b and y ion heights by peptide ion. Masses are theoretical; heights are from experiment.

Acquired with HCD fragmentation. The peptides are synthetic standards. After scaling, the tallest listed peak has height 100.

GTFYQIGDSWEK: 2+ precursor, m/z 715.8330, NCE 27
BEGIN PEAKS
{147.113, 9} [y1]
{159.076, 5} [b2]
{276.155, 7} [y2]
{306.145, 14} [b3]
{462.235, 6} [y3]
{469.208, 11} [b4]
{481.733, 2} [y8²⁺]
{549.267, 15} [y4]
{597.267, 8} [b5]
{636.798, 7} [y10²⁺]
{664.294, 10} [y5]
{710.351, 7} [b6]
{721.315, 100} [y6]
{834.399, 81} [y7]
{962.458, 52} [y8]
{1125.521, 51} [y9]
{1272.589, 11} [y10]
END PEAKS

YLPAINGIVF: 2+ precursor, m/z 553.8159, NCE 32
BEGIN PEAKS
{166.086, 100} [y1]
{265.155, 34} [y2]
{277.155, 17} [b2]
{729.393, 23} [b7]
{830.477, 10} [y8]
{842.477, 11} [b8]
END PEAKS

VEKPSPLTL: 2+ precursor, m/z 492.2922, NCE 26
BEGIN PEAKS
{132.102, 47} [y1]
{229.118, 36} [b2]
{233.150, 100} [y2]
{319.679, 10} [b6²⁺]
{346.234, 2} [y3]
{357.213, 4} [b3]
{376.221, 17} [b7²⁺]
{426.745, 52} [b8²⁺]
{443.286, 14} [y4]
{541.298, 10} [b5]
{627.371, 20} [y6]
{638.351, 2} [b6]
{751.435, 100} [b7]
{755.466, 55} [y7]
{852.483, 49} [b8]
{884.509, 28} [y8]
END PEAKS

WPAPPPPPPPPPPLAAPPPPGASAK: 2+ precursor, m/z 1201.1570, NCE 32
BEGIN PEAKS
{627.346, 44} [y7]
{635.861, 7} [y14²⁺]
{684.388, 19} [y15²⁺]
{724.399, 28} [y8]
{732.914, 96} [y16²⁺]
{781.440, 78} [y17²⁺]
{821.452, 89} [y9]
{829.967, 100} [y18²⁺]
{878.493, 57} [y19²⁺]
{927.020, 62} [y20²⁺]
{975.546, 32} [y21²⁺]
{1024.072, 27} [y22²⁺]
{1464.821, 20} [y16]
{1561.874, 11} [y17]
{1580.862, 25} [b16]
{1658.927, 9} [y18]
{1755.979, 7} [y19]
END PEAKS

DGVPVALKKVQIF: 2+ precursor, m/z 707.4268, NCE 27
BEGIN PEAKS
{166.086, 5} [y1]
{173.056, 2} [b2]
{272.124, 10} [b3]
{279.170, 4} [y2]
{369.177, 2} [b4]
{407.229, 1} [y3]
{468.245, 2} [b5]
{473.808, 4} [y8²⁺]
{523.342, 1} [y9²⁺]
{539.282, 3} [b6]
{568.345, 2} [b11²⁺]
{571.868, 100} [y10²⁺]
{621.403, 2} [y11²⁺]
{624.887, 5} [b12²⁺]
{634.392, 3} [y5]
{649.913, 8} [y12²⁺]
{652.366, 2} [b7]
{762.487, 4} [y6]
{875.571, 3} [y7]
{908.556, 1} [b9]
{946.608, 5} [y8]
{1007.625, 1} [b10]
{1045.677, 2} [y9]
{1135.683, 1} [b11]
{1142.730, 10} [y10]
END PEAKS

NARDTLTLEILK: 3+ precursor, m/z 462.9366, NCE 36
BEGIN PEAKS
{147.113, 46} [y1]
{186.087, 3} [b2]
{187.144, 53} [y3²⁺]
{229.111, 1} [b4²⁺]
{260.197, 62} [y2]
{279.635, 3} [b5²⁺]
{342.188, 7} [b3]
{373.281, 30} [y3]
{386.701, 1} [b7²⁺]
{443.243, 1} [b8²⁺]
{457.215, 24} [b4]
{502.324, 50} [y4]
{558.263, 100} [b5]
{615.408, 35} [y5]
{636.880, 1} [y11²⁺]
{671.347, 32} [b6]
{716.455, 46} [y6]
{772.395, 10} [b7]
{885.479, 2} [b8]
{1014.521, 5} [b9]
END PEAKS

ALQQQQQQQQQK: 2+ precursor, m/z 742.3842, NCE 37
BEGIN PEAKS
{147.113, 43} [y1]
{185.128, 100} [b2]
{275.171, 30} [y2]
{313.187, 67} [b3]
{403.230, 36} [y3]
{531.289, 40} [y4]
{659.347, 83} [y5]
{787.406, 65} [y6]
{915.464, 63} [y7]
{1043.523, 41} [y8]
END PEAKS

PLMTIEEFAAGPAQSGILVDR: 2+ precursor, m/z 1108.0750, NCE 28
BEGIN PEAKS
{175.119, 12} [y1]
{211.144, 17} [b2]
{290.146, 12} [y2]
{342.185, 14} [b3]
{389.214, 9} [y3]
{443.232, 19} [b4]
{502.298, 16} [y4]
{556.316, 12} [b5]
{615.382, 2} [y5]
{672.404, 7} [y6]
{685.359, 18} [b6]
{759.436, 13} [y7]
{814.401, 19} [b7]
{887.495, 6} [y8]
{961.470, 18} [b8]
{1032.507, 20} [b9]
{1055.584, 51} [y10]
{1103.544, 22} [b10]
{1112.606, 100} [y11]
{1160.566, 9} [b11]
{1183.643, 61} [y12]
{1254.680, 42} [y13]
{1328.656, 3} [b13]
{1401.749, 27} [y14]
{1456.714, 3} [b14]
{1530.791, 16} [y15]
{1659.834, 21} [y16]
{1713.852, 2} [b17]
{1772.918, 6} [y17]
{1873.965, 3} [y18]
END PEAKS

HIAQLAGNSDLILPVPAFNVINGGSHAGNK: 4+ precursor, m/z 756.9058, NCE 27
BEGIN PEAKS
{147.113, 1} [y1]
{251.150, 2} [b2]
{261.156, 1} [y2]
{317.687, 1} [b6²⁺]
{318.177, 1} [y3]
{322.187, 1} [b3]
{389.214, 2} [y4]
{403.219, 2} [b8²⁺]
{421.199, 1} [y9²⁺]
{446.735, 4} [b9²⁺]
{450.246, 4} [b4]
{494.920, 4} [y15³⁺]
{504.249, 11} [b10²⁺]
{526.273, 1} [y5]
{560.294, 2} [y17³⁺]
{560.791, 18} [b11²⁺]
{563.330, 7} [b5]
{584.297, 1} [y12²⁺]
{597.988, 6} [y18³⁺]
{617.333, 10} [b12²⁺]
{634.367, 11} [b6]
{657.831, 2} [y13²⁺]
{670.327, 1} [y7]
{673.875, 1} [b13²⁺]
{691.389, 3} [b7]
{693.350, 2} [y14²⁺]
{727.348, 4} [y8]
{741.876, 79} [y15²⁺]
{791.410, 4} [y16²⁺]
{805.432, 4} [b8]
{839.937, 100} [y17²⁺]
{892.464, 1} [b9]
{896.479, 39} [y18²⁺]
{953.021, 9} [y19²⁺]
{954.475, 8} [y10]
{1007.490, 25} [b10]
{1053.544, 2} [y11]
{1067.076, 2} [y21²⁺]
{1120.575, 31} [b11]
{1167.587, 3} [y12]
{1233.659, 12} [b12]
{1314.655, 2} [y13]
{1346.743, 4} [b13]
{1385.692, 1} [y14]
{1482.745, 6} [y15]
{1678.866, 1} [y17]
END PEAKS

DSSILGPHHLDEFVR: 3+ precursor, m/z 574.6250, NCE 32
BEGIN PEAKS
{175.119, 8} [y1]
{203.066, 10} [b2]
{274.187, 1} [y2]
{290.098, 10} [b3]
{403.182, 5} [b4]
{421.256, 5} [y3]
{458.238, 11} [y7²⁺]
{516.266, 1} [b5]
{526.767, 27} [y8²⁺]
{550.298, 14} [y4]
{573.288, 1} [b6]
{575.294, 21} [y9²⁺]
{586.788, 2} [b11²⁺]
{603.804, 73} [y10²⁺]
{660.346, 100} [y11²⁺]
{665.325, 12} [y5]
{716.888, 21} [y12²⁺]
{760.404, 33} [y13²⁺]
{778.409, 17} [y6]
{803.920, 2} [y14²⁺]
{807.400, 1} [b8]
{915.468, 25} [y7]
{944.458, 1} [b9]
{1052.527, 5} [y8]
{1149.580, 2} [y9]
{1206.601, 2} [y10]
{1319.686, 1} [y11]
END PEAKS

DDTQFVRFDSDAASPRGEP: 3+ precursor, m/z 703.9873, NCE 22
BEGIN PEAKS
{116.071, 36} [y1]
{231.061, 16} [b2]
{278.148, 3} [y5²⁺]
{321.664, 12} [y6²⁺]
{332.109, 14} [b3]
{357.182, 11} [y7²⁺]
{392.701, 7} [y8²⁺]
{431.706, 5} [b7²⁺]
{450.215, 3} [y9²⁺]
{460.167, 19} [b4]
{493.731, 5} [y10²⁺]
{555.289, 64} [y5]
{562.754, 12} [b9²⁺]
{606.270, 8} [b10²⁺]
{607.236, 19} [b5]
{624.778, 5} [y12²⁺]
{642.321, 100} [y6]
{663.784, 48} [b11²⁺]
{699.302, 64} [b12²⁺]
{702.829, 65} [y13²⁺]
{706.304, 17} [b6]
{713.358, 97} [y7]
{734.821, 37} [b13²⁺]
{752.363, 55} [y14²⁺]
{778.337, 20} [b14²⁺]
{784.395, 28} [y8]
{825.897, 67} [y15²⁺]
{862.405, 12} [b7]
{889.926, 25} [y16²⁺]
{899.422, 19} [y9]
{940.450, 16} [y17²⁺]
{986.454, 14} [y10]
{997.946, 58} [b18²⁺]
{997.964, 58} [y18²⁺]
{1009.474, 6} [b8]
{1101.481, 4} [y11]
{1124.501, 9} [b9]
{1211.533, 5} [b10]
{1326.560, 7} [b11]
{1397.597, 4} [b12]
END PEAKS